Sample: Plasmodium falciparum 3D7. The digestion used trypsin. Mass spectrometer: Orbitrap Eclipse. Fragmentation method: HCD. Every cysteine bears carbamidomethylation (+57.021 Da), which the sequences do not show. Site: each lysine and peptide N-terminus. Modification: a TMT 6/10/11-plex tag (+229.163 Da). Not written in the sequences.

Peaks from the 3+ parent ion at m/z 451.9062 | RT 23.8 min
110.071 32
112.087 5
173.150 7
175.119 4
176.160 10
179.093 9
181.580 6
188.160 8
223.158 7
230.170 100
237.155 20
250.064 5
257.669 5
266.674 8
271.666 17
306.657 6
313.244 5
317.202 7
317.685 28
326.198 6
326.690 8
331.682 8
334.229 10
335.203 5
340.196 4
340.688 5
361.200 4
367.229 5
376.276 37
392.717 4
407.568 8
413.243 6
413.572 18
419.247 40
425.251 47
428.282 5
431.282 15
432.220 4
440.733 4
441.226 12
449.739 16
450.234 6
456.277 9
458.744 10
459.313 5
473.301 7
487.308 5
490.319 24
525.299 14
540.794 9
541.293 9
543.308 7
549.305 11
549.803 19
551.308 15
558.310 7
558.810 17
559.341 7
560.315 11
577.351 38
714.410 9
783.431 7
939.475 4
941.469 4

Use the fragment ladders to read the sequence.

The neutral mass calculated from the precursor m/z 451.9062 and charge 3+ is 1352.697 Da.

y series, read from the C-terminus, starting from water plus a proton (19.018):
y1 376.276: +357.258 = K(+229.16)
y2 490.319: +114.043 = N
y3 577.351: +87.032 = S
y4 714.410: +137.059 = H
MH+ - last y ion: 639.29 = an unassigned stretch

The b series goes from the N-terminus, and its starting value is a proton (1.007):
b1 317.202: +316.195 = S with the terminal +229.16
b2 473.301: +156.099 = R

Given the precursor mass, the b ion at 473.301 and the y ion at 714.410 break bonds that are 167.00 apart: S(+79.97)

The peptide in the match is SRS(+79.97)HSNK, at 1352.697 Da by calculation.

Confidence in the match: 99%
Matched peaks: {"H immonium": 110.071, "R-NH3 immonium": 112.087, "tag ion": 230.170, "b2(2+)": 237.155, "b3-H3PO4(2+)": 271.666, "b1": 317.202, "b4-H3PO4(2+)": 340.196, "y1": 376.276, "precursor-H3PO4(3+)": 419.247, "b6-H3PO4(2+)": 440.733, "b2-NH3": 456.277, "b2": 473.301, "y2": 490.319, "y3-H2O": 559.341, "y3": 577.351, "y4": 714.410, "y5-H3PO4": 783.431}